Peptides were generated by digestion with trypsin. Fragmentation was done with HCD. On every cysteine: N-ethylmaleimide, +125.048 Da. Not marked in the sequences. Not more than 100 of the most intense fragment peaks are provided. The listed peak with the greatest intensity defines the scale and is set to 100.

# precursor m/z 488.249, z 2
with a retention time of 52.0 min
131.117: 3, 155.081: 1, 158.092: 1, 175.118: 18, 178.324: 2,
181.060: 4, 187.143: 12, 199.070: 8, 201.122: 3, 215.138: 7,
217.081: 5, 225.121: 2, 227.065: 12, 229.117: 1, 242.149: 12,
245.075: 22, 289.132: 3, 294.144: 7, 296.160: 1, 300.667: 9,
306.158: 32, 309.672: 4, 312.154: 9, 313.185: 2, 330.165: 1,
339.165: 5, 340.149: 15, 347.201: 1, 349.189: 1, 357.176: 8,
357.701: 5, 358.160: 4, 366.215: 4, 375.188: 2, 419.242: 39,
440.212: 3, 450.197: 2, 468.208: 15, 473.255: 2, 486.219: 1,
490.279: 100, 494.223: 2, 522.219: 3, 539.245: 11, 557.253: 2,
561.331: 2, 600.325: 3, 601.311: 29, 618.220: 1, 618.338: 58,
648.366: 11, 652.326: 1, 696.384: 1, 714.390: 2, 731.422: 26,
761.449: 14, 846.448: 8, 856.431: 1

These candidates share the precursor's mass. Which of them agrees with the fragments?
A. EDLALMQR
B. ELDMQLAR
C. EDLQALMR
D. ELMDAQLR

C, i.e. EDLQALMR. b and y ions matched in the spectrum: 8 for A, 5 for B, 13 for C and 2 for D.

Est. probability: 0.99
Fragment annotation:
158.09,y1-17
175.12,y1
201.12,int(DL-28)
217.08,a2
227.07,b2-18
229.12,int(DL)
242.15,int(LQ)
245.08,b2
289.13,y2-17
306.16,y2
309.67,y5^2
313.19,int(LQA)
330.17,a3
340.15,b3-18
357.18,int(DLQ)
357.70,y6-17^2
358.16,b3
366.22,y6^2
419.24,y3
468.21,b4-18
473.26,y4-17
486.22,b4
490.28,y4
539.25,b5-18
557.25,b5
601.31,y5-17
618.34,y5
652.33,b6-18
714.39,y6-17
731.42,y6
846.45,y7
Probable co-eluting peptide: TLISTLATR (2+, m/z 488.29): b2 215.14, y3 347.20, y5 561.33, y6 648.37, y7 761.45